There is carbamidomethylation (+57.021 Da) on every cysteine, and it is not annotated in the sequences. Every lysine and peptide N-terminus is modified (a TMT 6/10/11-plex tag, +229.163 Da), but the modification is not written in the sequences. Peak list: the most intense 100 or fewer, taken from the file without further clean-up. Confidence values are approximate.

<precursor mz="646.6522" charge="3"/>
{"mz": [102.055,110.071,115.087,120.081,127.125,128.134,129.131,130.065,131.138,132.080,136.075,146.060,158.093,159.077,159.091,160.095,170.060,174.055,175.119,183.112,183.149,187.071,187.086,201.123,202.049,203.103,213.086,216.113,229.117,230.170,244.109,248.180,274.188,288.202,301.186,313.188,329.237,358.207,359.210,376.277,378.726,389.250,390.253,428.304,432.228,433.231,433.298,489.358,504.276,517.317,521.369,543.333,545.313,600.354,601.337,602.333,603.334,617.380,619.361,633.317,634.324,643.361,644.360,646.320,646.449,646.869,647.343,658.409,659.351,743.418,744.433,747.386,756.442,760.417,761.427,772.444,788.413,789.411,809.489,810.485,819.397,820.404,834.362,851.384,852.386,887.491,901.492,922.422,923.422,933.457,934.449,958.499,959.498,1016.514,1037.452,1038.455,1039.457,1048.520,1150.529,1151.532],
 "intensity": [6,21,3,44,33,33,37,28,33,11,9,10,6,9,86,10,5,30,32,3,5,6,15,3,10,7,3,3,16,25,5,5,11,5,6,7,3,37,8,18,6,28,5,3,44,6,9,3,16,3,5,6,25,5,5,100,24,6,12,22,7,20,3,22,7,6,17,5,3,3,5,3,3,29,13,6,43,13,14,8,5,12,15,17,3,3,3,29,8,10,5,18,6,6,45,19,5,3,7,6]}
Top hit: SDIGWLDAW[Dioxidation]EDTLR [90%]
Mods: dioxidation on W9 | Calculated mass: 1936.9370 Da | Backbone bonds with an ion: 12 of 13 | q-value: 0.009 | Measured neutral mass: 1936.935 Da | Order not shown by the fragments: S1-D2
What each peak is: y1 (175.119), y2 (288.202), y3 (389.250), y4 (504.276), y5 (633.317), y6 (851.384), y7 (922.422), y8 (1037.452), y9 (1150.529), b2 (432.228), b3 (545.313), b4 (602.333), b5 (788.413), b6 (901.492), b7 (1016.514), y1-NH3 (158.093), y6-NH3 (834.362), a3 (517.317), a5 (760.417), internal-DA-CO (159.077), internal-DA (187.071), internal-DI-CO (201.123), internal-GW-CO (216.113), internal-DI (229.117), internal-GW (244.109), imm E (102.055), imm W (159.091), whole tag (230.170), reporter (127.125), reporter (128.134), reporter (129.131), reporter (131.138), imm W 13C (160.095), y3 13C (390.253), b2 13C (433.231), b4 13C (603.334), y5 13C (634.324), b5 13C (789.411), y6 13C (852.386), y7 13C (923.422), y8 13C (1038.455), y8 13C2 (1039.457), y9 13C (1151.532)

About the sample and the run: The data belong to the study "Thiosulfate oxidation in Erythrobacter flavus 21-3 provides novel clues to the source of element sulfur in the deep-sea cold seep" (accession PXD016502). Biological source: Qipengyuania flava. Cells lysed in 8 M urea with sonication, reduced, alkylated and digested with trypsin; TMT labelled; high-pH reversed-phase fractionation into 18 fractions; nanoLC-MS/MS on a Q Exactive Plus with an EASY-nLC 1000. The sample: strain: 21-3; genome: CP032228; material: cells; genotype: wild type; medium: 2216E marine broth in artificial seawater. Proteolysis: trypsin. For these measurements the instrument was Q Exactive Plus and fragmentation was done by HCD.